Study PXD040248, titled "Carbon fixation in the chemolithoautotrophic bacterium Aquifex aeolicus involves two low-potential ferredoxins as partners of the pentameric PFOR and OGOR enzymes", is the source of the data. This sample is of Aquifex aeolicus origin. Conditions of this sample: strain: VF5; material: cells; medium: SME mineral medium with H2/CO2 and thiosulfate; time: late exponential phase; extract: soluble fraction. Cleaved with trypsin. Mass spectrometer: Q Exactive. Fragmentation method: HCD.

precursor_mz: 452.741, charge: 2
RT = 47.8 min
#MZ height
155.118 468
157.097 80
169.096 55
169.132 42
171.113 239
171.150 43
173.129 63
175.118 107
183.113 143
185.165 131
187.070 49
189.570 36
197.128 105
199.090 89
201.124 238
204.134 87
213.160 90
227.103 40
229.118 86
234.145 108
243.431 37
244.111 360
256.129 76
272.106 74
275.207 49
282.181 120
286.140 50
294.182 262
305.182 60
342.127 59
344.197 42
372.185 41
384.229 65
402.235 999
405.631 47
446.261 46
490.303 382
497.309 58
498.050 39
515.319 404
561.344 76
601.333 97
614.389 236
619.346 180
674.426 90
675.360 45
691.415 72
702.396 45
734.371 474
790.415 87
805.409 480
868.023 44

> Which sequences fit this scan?
VADEPVFK (prob. 0.99)

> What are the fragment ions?
171.113: b2+; 286.140: b3+; 294.182: y2+; 342.127: internal DEP; 344.197: internal PVF; 490.303: y4+; 601.333: y5-H2O+; 619.346: y5+; 734.371: y6+; 805.409: y7+